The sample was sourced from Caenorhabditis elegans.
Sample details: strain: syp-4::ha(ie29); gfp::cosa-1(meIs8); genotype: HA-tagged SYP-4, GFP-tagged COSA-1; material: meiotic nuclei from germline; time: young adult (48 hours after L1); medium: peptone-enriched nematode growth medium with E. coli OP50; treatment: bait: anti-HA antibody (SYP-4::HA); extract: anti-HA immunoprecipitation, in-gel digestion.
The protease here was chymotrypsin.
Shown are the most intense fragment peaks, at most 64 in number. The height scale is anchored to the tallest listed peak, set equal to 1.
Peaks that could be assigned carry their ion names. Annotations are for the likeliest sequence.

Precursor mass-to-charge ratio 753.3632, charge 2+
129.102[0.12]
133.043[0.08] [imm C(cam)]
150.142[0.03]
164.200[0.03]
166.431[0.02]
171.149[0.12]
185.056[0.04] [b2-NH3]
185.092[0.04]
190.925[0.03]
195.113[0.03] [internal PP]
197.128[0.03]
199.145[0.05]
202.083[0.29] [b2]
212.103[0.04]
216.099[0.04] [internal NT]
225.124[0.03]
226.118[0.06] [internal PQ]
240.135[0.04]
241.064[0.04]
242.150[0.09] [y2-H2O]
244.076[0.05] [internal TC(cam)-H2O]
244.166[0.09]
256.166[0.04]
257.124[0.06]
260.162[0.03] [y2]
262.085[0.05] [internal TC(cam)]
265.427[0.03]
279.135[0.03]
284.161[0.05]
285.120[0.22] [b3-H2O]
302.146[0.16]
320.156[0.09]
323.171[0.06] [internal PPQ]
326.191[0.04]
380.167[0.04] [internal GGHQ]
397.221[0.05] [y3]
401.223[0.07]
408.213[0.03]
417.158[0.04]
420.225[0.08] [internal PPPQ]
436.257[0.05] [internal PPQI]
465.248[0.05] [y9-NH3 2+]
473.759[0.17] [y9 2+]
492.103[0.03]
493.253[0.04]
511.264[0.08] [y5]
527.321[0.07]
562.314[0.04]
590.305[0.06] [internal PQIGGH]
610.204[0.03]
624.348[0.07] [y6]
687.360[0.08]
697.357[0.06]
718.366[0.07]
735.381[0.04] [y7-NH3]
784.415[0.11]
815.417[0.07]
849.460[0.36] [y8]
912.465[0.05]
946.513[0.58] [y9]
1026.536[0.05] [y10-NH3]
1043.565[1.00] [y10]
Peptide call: SNTC(cam)PPPQIGGHQI (very high)
Mods: carbamidomethylation on C4
Molecular formula: C63H100N20O21S
Theoretical neutral mass: 1504.7093 Da
Precursor mass error: +1.7 ppm
Share of listed intensity explained: 65%
Protein: SUppressor of Tau pathology (sut-1, A9D649)
Taxon: Caenorhabditis elegans
Specificity: one end was not made by the enzyme